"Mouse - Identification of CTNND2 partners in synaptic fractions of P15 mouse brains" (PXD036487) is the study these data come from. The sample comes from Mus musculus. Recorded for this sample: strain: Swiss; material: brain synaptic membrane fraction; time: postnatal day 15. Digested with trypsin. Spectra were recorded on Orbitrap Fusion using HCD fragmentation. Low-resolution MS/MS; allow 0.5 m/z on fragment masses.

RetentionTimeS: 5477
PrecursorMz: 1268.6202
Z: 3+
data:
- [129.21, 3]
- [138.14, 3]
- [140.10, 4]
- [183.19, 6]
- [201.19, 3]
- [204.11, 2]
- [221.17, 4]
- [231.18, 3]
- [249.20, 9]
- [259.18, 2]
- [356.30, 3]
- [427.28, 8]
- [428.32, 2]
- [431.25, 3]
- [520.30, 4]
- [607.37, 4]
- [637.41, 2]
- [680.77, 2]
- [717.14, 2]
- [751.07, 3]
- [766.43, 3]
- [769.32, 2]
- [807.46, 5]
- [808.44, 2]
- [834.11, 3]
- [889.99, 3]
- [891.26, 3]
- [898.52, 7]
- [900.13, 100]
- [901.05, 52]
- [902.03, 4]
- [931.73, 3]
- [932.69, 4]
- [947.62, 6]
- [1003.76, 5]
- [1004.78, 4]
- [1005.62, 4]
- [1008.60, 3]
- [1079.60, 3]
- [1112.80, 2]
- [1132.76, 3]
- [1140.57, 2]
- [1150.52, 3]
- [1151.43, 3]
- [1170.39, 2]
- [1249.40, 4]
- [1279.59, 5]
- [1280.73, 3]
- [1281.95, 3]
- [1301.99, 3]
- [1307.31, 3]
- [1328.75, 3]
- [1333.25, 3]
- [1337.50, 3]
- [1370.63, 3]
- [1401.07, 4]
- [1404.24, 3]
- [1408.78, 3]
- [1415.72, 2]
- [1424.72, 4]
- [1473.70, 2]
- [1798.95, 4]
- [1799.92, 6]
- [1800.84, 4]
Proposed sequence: KQVAPLENGAAAEEEEEPIPPMSSYCLLAESPYIK (very high)
Formula: C168H263N39O57S2
Error: +1.7 ppm
Protein: AP-3 complex subunit delta-1 (Ap3d1, O54774)
Measured neutral mass: 3802.839 Da
Order taken from the database: K1-V3, P5-L6, N8-A10, P18-I19, P20-M22, S23-L28, A29-E30, P32-K35
Annotated peaks: 520.30 -> y4, 607.37 -> y5, 807.46 -> y7, 1473.70 -> y13, 1798.95 -> y16, 900.13 -> y16^2, 356.30 -> b3, 427.28 -> b4, 637.41 -> b6, 766.43 -> b7, 1008.60 -> b10, 1079.60 -> b11, 1150.52 -> b12, 1279.59 -> b13, 1408.78 -> b14, 834.11 -> b16^2, 898.52 -> b17^2, 428.32 -> b4 iso1, 808.44 -> y7 iso1, 1280.73 -> b13 iso1, 1799.92 -> y16 iso1